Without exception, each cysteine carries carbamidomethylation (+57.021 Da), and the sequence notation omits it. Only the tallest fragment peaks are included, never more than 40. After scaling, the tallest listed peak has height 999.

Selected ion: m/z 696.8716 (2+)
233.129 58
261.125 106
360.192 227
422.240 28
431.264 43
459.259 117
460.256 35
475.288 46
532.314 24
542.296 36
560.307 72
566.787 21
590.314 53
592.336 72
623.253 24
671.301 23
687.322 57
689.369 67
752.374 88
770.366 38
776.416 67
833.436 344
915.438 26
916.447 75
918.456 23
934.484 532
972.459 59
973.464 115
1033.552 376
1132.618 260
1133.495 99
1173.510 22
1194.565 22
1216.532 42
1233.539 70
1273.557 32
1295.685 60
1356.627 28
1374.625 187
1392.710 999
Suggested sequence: PYVVTGSVDQTVK
Est. probability: 0.99
PTMs: none | Chemical formula: C62H101N15O21 | Precursor mass error: -0.7 ppm | Intensity explained: 52% | Bonds covered: 8 of 12 | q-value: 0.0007 | Source protein: Platelet-activating factor acetylhydrolase IB subunit beta (Pafah1b1, P63005) | Location: 393-405 | Order not shown by the fragments: S7-V8, Q10-K13
Annotated peaks:
- y4, 475.29
- y5, 590.31
- y7, 776.42
- y8, 833.44
- y9, 934.48
- y10, 1033.55
- y11, 1132.62
- y12, 1295.69
- b2, 261.13
- b3, 360.19
- b4, 459.26
- b5, 560.31
- b9, 918.46
- b5-H2O, 542.30
- a2, 233.13
- a4, 431.26
- a5, 532.31

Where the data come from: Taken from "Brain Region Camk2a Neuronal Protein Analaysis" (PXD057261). Species: Mus musculus. Conditions of this sample: extract: BONCAT-labelled protein enrichment (DBCO beads). Peptides were generated by digestion with trypsin. Instrument used: timsTOF Pro.